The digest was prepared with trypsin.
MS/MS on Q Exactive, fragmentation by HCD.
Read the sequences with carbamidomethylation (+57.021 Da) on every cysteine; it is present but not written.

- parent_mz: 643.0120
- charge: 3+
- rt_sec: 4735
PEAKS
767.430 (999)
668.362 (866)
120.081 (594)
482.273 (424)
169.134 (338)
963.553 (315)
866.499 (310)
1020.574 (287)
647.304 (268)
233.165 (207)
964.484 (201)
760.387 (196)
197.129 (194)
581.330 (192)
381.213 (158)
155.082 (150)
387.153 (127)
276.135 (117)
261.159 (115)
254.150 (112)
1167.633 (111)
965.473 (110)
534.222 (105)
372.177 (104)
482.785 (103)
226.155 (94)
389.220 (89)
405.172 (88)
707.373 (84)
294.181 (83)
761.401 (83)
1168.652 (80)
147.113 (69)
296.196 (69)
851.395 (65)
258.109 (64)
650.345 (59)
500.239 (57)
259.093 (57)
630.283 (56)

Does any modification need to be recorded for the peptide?
No.

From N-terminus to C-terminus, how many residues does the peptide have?
Peptide length = 17 residues.

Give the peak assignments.
147.113 y1 +K, 294.181 y2 +F, 381.213 y3 +S, 581.330 y5 +VT, 668.362 y6 +S, 767.430 y7 +V, 866.499 y8 +V, 963.553 y9 +P, 1020.574 y10 +G, 1167.633 y11 +F, 261.159 b2 +IF, 389.220 b3 +Q, 647.304 b5 +EE, 760.387 b6 +I, 964.484 b8 +FG, 650.345 y6-H2O, 761.401 y14-NH3++, 630.283 b5-NH3, 233.165 a2, 155.082 int(GP), 169.134 int(PV-CO), 197.129 int(PV), 254.150 int(GPV), 258.109 int(QE), 259.093 int(EE), 276.135 int(FQ), 296.196 int(PVV), 372.177 int(EEI), 387.153 int(QEE), 500.239 int(QEEI), 534.222 int(FQEE), 120.081 imm F

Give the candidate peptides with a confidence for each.
  IFQEEIFGPVVSVTSFK, 0.99

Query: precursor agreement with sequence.
Taking 643.0119 as the calculated m/z, the error equals +0.2 ppm.